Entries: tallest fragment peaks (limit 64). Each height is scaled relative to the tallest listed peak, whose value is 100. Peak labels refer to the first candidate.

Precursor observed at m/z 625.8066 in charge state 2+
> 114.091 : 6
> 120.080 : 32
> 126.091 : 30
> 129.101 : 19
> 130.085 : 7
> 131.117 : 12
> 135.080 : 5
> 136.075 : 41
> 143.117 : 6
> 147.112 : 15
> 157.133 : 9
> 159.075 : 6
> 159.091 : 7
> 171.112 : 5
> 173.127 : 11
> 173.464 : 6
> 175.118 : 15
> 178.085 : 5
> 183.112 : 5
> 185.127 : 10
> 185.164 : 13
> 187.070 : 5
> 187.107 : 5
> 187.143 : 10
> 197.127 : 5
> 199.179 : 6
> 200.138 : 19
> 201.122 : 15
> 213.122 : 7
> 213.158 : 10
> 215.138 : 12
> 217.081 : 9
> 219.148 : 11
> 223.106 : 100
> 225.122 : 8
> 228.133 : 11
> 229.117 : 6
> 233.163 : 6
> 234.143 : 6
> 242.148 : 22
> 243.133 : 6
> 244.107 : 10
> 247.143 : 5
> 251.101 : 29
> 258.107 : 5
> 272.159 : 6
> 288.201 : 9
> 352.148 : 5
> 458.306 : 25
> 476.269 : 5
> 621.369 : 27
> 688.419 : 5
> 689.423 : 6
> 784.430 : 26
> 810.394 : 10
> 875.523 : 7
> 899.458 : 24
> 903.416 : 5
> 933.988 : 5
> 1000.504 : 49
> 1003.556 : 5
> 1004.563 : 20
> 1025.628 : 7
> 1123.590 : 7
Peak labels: 175.118 (y1+ +R), 288.201 (y2+ +I), 458.306 (y4+ +GI), 621.369 (y5+ +Y), 784.430 (y6+ +Y), 899.458 (y7+ +D), 1000.504 (y8+ +T), 251.101 (b2+ +SY), 352.148 (b3+ +T), 223.106 (a2+), 143.117 (GI-CO internal), 171.112 (GI internal), 217.081 (TD internal), 136.075 (imm(Y))
Best hit: SYTDYYGIIR
Est. probability: 99%
Modifications: none | Molecular formula: C58H83N13O18 | Precursor mass error: +0.6 ppm | Share of listed intensity explained: 44% | Bond coverage: 7 of 9 | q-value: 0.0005 | Neutral mass: 1249.599 Da | Termini: one end was not made by the enzyme | Residues whose order the peaks leave open: S1-Y2, G7-I8

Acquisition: Digestion of the proteins employed trypsin. Run on Orbitrap Fusion, fragmented with HCD.